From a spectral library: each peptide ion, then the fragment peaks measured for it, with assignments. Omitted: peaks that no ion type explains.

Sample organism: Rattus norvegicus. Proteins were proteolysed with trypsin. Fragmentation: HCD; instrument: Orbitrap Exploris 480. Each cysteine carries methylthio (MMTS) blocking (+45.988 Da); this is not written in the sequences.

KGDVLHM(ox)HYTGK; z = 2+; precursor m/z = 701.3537
[110.071]=16 <H immonium>
[129.102]=20 <y1-H2O>
[147.113]=14 <y1>
[186.123]=6 <b2>
[204.134]=12 <y2>
[287.172]=6 <y3-H2O>
[301.150]=15 <b3>
[305.182]=23 <y3>
[468.243]=8 <y4>
[485.310]=8 <a5>
[513.302]=11 <b5>
[549.259]=6 <b9²⁺>
[590.780]=7 <b10-H2O²⁺>
[591.286]=7 <b10-H2O²⁺ iso1>
[605.310]=17 <y5>
[622.366]=8 <a6>
[628.300]=8 <b11²⁺>
[637.303]=13 <y11²⁺>
[650.359]=14 <b6>
[669.355]=100 <p-CH4SO²⁺>
[692.344]=44 <p-H2O²⁺>
[752.337]=6 <y6>
[797.391]=9 <b7>
[825.405]=8 <y7-CH4SO>
[889.401]=18 <y7>
[1002.491]=11 <y8>
[1033.516]=6 <b9-CH4SO>
[1097.529]=10 <b9>
Confidence in the match: near certain, 99%

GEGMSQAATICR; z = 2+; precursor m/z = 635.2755
[159.077]=16 <a2>
[161.074]=5 <GM-CO internal>
[175.119]=19 <y1>
[187.071]=27 <b2>
[189.070]=6 <GM internal>
[216.099]=7 <a3>
[244.093]=54 <b3>
[324.115]=14 <y2>
[347.140]=6 <MSQ internal>
[437.201]=7 <y3>
[538.250]=20 <y4>
[609.284]=49 <y5>
[680.322]=69 <y6>
[791.361]=7 <y7-NH3>
[808.379]=42 <y7>
[878.382]=16 <y8-NH3>
[895.412]=100 <y8>
[1026.453]=7 <y9>
[1083.475]=27 <y10>
Confidence in the match: near certain, 99%

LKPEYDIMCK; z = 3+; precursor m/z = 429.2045
[129.102]=100 <y1-H2O>
[130.086]=17 <y1-NH3>
[136.076]=48 <Y immonium>
[147.113]=33 <y1>
[242.187]=7 <b2>
[278.098]=6 <y2-H2O>
[296.109]=51 <y2>
[427.151]=44 <y3>
[468.282]=4 <b4>
[505.192]=41 <PEYD internal>
[522.713]=9 <y8²⁺>
[540.233]=19 <y4>
[578.251]=4 <y9-NH3²⁺>
[586.763]=8 <y9²⁺>
[618.274]=4 <PEYDI internal>
[655.261]=21 <y5>
[746.371]=15 <b6>
[818.324]=8 <y6>
[947.370]=7 <y7>
[1044.422]=8 <y8>
Confidence in the match: near certain, 99%

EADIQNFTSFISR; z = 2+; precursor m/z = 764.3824
[120.081]=4 <F immonium>
[173.092]=10 <a2>
[175.119]=8 <y1>
[183.076]=10 <b2-H2O>
[201.088]=7 <b2>
[201.123]=16 <IS internal>
[229.118]=5 <DI internal>
[242.150]=7 <IQ internal>
[243.109]=5 <QN internal>
[262.151]=23 <y2>
[298.103]=40 <b3-H2O>
[316.114]=56 <b3>
[357.178]=4 <DIQ internal>
[375.235]=9 <y3>
[401.203]=17 <a4>
[411.188]=11 <b4-H2O>
[428.213]=3 <ADIQ internal>
[429.197]=9 <b4>
[522.304]=13 <y4>
[539.250]=3 <b5-H2O>
[541.274]=8 <y9-H2O²⁺>
[550.282]=4 <y9²⁺>
[557.260]=6 <b5>
[598.308]=2 <y10-NH3²⁺>
[609.336]=26 <y5>
[653.291]=5 <b6-H2O>
[654.278]=3 <b6-NH3>
[671.301]=3 <b6>
[710.382]=53 <y6>
[800.352]=6 <b7-H2O>
[818.366]=2 <b7>
[857.451]=45 <y7>
[954.466]=8 <y8-NH3>
[971.494]=96 <y8>
[1081.545]=5 <y9-H2O>
[1082.530]=25 <y9-NH3>
[1099.553]=100 <y9>
[1212.635]=11 <y10>
[1310.635]=2 <y11-NH3>
[1327.657]=13 <y11>
Confidence in the match: near certain, 99%

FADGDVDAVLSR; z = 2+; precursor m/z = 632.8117
[120.081]=100 <F immonium>
[175.119]=18 <y1>
[185.165]=22 <VL-CO internal>
[191.118]=54 <a2>
[201.124]=17 <LS internal>
[213.161]=12 <VL internal>
[219.113]=30 <b2>
[288.081]=6 <DGD internal>
[334.140]=9 <b3>
[375.235]=11 <y3>
[474.307]=7 <y4>
[545.342]=19 <y5>
[660.367]=40 <y6>
[759.436]=29 <y7>
[874.464]=14 <y8>
[931.485]=30 <y9>
[1046.511]=81 <y10>
[1117.550]=22 <y11>
Confidence in the match: near certain, 99%